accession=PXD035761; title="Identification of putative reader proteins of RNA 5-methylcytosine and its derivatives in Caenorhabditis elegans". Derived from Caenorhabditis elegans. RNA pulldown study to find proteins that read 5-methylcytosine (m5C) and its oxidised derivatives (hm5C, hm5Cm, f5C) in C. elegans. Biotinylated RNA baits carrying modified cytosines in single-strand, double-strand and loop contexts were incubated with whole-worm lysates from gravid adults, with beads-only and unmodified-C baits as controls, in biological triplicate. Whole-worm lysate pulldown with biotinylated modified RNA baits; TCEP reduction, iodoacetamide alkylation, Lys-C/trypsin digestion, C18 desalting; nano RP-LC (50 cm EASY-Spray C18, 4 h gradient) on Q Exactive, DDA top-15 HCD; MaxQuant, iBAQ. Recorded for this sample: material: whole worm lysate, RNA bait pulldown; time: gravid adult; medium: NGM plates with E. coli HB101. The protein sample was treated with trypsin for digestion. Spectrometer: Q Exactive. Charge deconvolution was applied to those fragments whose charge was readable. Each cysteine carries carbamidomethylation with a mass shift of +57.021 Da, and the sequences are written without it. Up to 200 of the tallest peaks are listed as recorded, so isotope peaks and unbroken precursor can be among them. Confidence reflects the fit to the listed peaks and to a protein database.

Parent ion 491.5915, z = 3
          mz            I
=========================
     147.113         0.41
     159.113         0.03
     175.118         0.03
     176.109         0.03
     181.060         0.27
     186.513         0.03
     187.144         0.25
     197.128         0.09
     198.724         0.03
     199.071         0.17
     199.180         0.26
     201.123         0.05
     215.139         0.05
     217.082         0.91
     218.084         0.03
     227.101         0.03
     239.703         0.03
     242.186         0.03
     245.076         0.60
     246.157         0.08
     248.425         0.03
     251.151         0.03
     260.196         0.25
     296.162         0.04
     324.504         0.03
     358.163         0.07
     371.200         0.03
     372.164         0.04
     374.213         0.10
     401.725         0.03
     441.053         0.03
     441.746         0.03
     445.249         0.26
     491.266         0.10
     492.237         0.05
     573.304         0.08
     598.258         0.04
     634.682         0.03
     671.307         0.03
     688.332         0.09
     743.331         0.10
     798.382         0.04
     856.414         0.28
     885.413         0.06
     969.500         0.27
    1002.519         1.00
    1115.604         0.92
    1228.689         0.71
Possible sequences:
1) DELIAEREQELK	99%
Modifications: none | Formula: C62H105N17O24 | Monoisotopic mass: 1471.7518 Da | Mass error: +0.6 ppm | Intensity explained: 61% | Backbone bonds with an ion: 6 of 11 | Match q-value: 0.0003 | Protein: Non-muscle myosin heavy chain II (nmy-2, Q22869) | Neutral mass: 1471.753 Da
Assigned peaks: 147.11 (y1), 217.08 (a2), 218.08 (a2 M+1), 242.19 (y2-H2O), 245.08 (b2), 260.20 (y2), 358.16 (b3), 401.73 (y6++), 1002.52 (y8), 1115.60 (y9), 1228.69 (y10)